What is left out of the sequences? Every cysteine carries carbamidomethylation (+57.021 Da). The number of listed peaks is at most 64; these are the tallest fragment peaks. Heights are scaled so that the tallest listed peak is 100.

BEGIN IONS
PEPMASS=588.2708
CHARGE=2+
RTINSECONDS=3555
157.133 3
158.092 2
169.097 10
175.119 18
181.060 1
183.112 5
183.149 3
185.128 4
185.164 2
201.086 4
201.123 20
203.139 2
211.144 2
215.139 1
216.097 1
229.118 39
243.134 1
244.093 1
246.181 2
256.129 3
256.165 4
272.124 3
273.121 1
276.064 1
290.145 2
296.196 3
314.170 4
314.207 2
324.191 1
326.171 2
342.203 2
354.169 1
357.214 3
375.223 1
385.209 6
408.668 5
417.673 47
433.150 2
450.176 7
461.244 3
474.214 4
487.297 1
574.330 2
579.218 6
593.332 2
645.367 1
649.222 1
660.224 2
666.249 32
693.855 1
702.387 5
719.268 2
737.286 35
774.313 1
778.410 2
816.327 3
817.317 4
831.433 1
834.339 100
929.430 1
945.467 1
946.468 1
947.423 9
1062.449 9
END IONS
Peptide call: IDLPASECDR, very strong, 99%
Share of listed intensity explained: 83%
From protein: Elongation factor 4 (lepA, Q5LUS0)
Residues: 136-145
Organism: Ruegeria pomeroyi
Observed mass: 1174.527 Da
Peak labels: y1 = 175.12 | y2 = 290.15 | y3 = 450.18 | y4 = 579.22 | y5 = 666.25 | y6 = 737.29 | y7 = 834.34 | y7++ = 417.67 | y8 = 947.42 | y8++ = 474.21 | y9 = 1062.45 | b2 = 229.12 | b3 = 342.20 | y1-NH3 = 158.09 | y2-NH3 = 273.12 | y3-NH3 = 433.15 | y5-NH3 = 649.22 | y7-H2O = 816.33 | y7-NH3 = 817.32 | y7-H2O++ = 408.67 | b3-H2O = 324.19 | a2 = 201.12 | a3 = 314.21 | PA internal = 169.10 | LP-CO internal = 183.15 | LP internal = 211.14 | PAS internal = 256.13 | CD internal = 276.06 | DLP internal = 326.17 | PASECD internal = 660.22
Further peaks fit a co-eluting peptide: DLNEGALSQAR (2+), giving y4 = 461.24 | y5 = 574.33 | y6 = 645.37 | y7 = 702.39 | y8 = 831.43 | y9 = 945.47

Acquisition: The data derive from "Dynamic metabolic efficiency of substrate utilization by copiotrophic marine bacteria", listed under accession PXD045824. Organisms in this study: Alteromonas macleodii and Ruegeria pomeroyi DSS-3. Experimental condition: strain: DSS-3; material: cells; medium: acetate. Enzyme: trypsin. Instrument: Orbitrap Fusion.